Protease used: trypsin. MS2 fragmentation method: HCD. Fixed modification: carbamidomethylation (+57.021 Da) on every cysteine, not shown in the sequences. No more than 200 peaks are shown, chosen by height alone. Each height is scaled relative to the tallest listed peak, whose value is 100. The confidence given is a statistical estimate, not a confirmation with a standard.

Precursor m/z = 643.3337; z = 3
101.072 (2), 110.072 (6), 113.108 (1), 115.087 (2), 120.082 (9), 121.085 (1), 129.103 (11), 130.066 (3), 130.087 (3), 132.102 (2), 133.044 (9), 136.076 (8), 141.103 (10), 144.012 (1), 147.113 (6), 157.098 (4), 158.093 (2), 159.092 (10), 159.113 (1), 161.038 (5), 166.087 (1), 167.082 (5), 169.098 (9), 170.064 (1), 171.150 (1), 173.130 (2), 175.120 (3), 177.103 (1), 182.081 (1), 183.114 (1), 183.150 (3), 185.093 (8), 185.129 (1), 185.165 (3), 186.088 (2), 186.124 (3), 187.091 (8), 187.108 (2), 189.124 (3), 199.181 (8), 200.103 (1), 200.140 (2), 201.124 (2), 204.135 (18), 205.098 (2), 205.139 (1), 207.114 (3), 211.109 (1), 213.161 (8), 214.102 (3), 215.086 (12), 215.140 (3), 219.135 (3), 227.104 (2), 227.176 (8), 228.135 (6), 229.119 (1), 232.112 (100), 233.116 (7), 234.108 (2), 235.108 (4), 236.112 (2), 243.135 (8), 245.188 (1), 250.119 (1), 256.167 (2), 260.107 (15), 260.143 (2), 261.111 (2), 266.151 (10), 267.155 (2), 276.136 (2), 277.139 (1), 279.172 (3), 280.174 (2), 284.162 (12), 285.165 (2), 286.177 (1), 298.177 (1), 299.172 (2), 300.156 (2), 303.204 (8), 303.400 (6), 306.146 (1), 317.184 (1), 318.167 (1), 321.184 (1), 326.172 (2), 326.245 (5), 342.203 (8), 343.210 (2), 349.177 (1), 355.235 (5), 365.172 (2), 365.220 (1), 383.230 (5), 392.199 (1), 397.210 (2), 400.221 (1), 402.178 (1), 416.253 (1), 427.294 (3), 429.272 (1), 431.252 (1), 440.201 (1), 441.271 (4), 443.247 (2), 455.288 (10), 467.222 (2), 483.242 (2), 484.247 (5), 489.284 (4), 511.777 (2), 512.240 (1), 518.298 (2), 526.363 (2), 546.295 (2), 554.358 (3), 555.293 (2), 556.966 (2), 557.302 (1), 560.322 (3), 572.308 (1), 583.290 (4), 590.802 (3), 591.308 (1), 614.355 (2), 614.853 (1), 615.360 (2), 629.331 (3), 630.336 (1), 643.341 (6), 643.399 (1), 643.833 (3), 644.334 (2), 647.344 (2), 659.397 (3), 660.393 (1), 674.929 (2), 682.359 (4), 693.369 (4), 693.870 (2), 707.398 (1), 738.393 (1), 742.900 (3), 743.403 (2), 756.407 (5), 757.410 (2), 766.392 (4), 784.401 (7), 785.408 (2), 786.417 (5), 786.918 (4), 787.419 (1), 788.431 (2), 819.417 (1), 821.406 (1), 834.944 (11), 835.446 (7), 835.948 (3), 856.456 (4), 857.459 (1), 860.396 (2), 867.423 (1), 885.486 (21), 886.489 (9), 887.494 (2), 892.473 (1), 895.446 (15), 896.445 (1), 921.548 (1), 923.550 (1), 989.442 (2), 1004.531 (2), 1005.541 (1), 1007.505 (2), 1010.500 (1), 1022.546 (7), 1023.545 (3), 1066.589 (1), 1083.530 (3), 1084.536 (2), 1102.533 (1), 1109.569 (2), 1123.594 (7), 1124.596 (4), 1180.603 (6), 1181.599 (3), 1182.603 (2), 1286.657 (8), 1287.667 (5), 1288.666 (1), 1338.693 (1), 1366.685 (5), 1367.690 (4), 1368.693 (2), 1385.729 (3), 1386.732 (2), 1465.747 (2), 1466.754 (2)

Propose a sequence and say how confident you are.
CVPSVVYTHPEVAWVGK (very strong)

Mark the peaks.
imm(H) = 110.072; y1-18 = 129.103; y1-17 = 130.087; a1 = 133.044; imm(Y) = 136.076; y1 = 147.113; internal VG = 157.098; imm(W) = 159.092; internal PS-18 = 167.082; internal PS = 185.093; y2-18 = 186.124; y2-17 = 187.108; internal EV-28 = 201.124; y2 = 204.135; y2 13C = 205.139; internal EV-18 = 211.109; internal PE = 227.104; internal EV = 229.119; a2 = 232.112; a2 13C = 233.116; b2 = 260.107; b2 13C = 261.111; internal VPS-18 = 266.151; internal VPS-18 13C = 267.155; internal VPS = 284.162; internal VPS 13C = 285.165; y3-17 = 286.177; internal EVA = 300.156; y3 = 303.204; internal PEV = 326.172; internal VPSV = 383.230; internal PEVA = 397.210; internal YTH = 402.178; y8^2+ = 443.247; y4 = 489.284; y9^2+ = 511.777; internal PSVVY = 546.295; y15^3+ = 556.966; y15^3+ 13C = 557.302; y5 = 560.322; internal PEVAW = 583.290; internal PSVVYT = 647.344; internal PEVAWV = 682.359; y12^2+ = 693.369; y12^2+ 13C = 693.870; y13^2+ = 742.900; y13^2+ 13C = 743.403; y14^2+ = 786.417; y14^2+ 13C = 786.918; y14^2+ 13C2 = 787.419; y7 = 788.431; y15^2+ = 834.944; y15^2+ 13C = 835.446; y15^2+ 13C2 = 835.948; y8 = 885.486; y8 13C = 886.489; y8 13C2 = 887.494; y9-18 = 1004.531; y9-18 13C = 1005.541; y9 = 1022.546; y9 13C = 1023.545; y10 = 1123.594; y10 13C = 1124.596; y11 = 1286.657; y11 13C = 1287.667; y11 13C2 = 1288.666; y12 = 1385.729; y12 13C = 1386.732